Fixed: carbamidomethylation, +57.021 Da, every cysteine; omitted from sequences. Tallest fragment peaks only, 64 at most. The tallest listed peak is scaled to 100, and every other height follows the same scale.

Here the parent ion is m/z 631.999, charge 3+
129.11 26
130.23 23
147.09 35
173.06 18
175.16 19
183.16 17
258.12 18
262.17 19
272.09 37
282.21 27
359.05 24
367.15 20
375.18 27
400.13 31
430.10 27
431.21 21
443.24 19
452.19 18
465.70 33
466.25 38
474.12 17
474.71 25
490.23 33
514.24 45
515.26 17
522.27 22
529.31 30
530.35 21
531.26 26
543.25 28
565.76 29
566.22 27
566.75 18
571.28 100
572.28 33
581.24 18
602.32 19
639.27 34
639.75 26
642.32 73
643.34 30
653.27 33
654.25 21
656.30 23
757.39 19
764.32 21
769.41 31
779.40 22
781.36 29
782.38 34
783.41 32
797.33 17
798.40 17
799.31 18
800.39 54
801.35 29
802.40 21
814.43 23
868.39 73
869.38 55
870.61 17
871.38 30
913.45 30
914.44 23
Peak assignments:
* 147.09 = y1
* 262.17 = y2
* 375.18 = y3
* 490.23 = y4
* 653.27 = y5
* 781.36 = y6
* 868.39 = y7
* 173.06 = b2
* 430.10 = b4
* 543.25 = b5
* 800.39 = b7
* 913.45 = b8
* 514.24 = b9²⁺
* 129.11 = y1-H2O
* 764.32 = y6-NH3
* 782.38 = b7-H2O
* 801.35 = b7 iso1
* 914.44 = b8 iso1
Peptide call: ATEQIKEILSQYDLDK, probability 0.99
Elemental formula: C83H136N20O30; Monoisotopic mass: 1892.9731 Da; Matched intensity: 32%

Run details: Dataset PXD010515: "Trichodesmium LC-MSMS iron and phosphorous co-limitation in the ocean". Organism(s): Trichodesmium erythraeum IMS101. Sample conditions: strain: IMS101. Digestion enzyme: trypsin. Instrument = Orbitrap Fusion. The fragment scans are low resolution (about ±0.5 m/z).